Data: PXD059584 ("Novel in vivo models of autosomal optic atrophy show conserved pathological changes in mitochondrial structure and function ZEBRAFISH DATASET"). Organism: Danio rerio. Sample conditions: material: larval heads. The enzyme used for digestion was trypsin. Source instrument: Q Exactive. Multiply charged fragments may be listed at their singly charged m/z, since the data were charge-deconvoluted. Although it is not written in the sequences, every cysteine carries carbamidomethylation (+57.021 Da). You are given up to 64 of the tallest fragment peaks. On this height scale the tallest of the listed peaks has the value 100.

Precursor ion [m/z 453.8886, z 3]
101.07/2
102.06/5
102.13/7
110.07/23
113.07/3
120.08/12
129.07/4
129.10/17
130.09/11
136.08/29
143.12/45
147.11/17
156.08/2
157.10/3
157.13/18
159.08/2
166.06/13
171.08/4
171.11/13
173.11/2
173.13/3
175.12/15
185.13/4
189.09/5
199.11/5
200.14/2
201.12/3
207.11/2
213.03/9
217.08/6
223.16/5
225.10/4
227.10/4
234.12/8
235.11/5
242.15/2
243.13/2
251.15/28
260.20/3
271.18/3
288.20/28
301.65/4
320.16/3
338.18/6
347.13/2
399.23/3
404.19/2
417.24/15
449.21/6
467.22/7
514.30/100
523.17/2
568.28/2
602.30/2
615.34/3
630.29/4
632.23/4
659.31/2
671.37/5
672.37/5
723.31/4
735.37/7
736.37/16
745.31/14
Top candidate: IHSEYDTPEIR
Estimated confidence: very high, 99%
Modified residues: none
Chemical formula: C59H90N16O21
Mass error: -2.0 ppm
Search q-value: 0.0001
Source protein: Nebulin isoform X1 (neb, A0AC58GGB3)
Position in protein: 4761-4771
Residues whose order the peaks leave open: I1-H2
Annotation: 102.06 -> immonium E, 110.07 -> immonium H, 136.08 -> immonium Y, 171.11 -> int. TP-CO, 175.12 -> y1, 189.09 -> int. SE-CO, 199.11 -> int. TP, 217.08 -> int. SE, 223.16 -> a2, 225.10 -> int. HS, 227.10 -> int. PE, 243.13 -> int. EI, 251.15 -> b2, 271.18 -> y2-NH3, 288.20 -> y2, 338.18 -> b3, 399.23 -> y3-H2O, 417.24 -> y3, 449.21 -> b4-H2O, 467.22 -> b4, 514.30 -> y4, 602.30 -> a5, 615.34 -> y5, 630.29 -> b5, 745.31 -> b6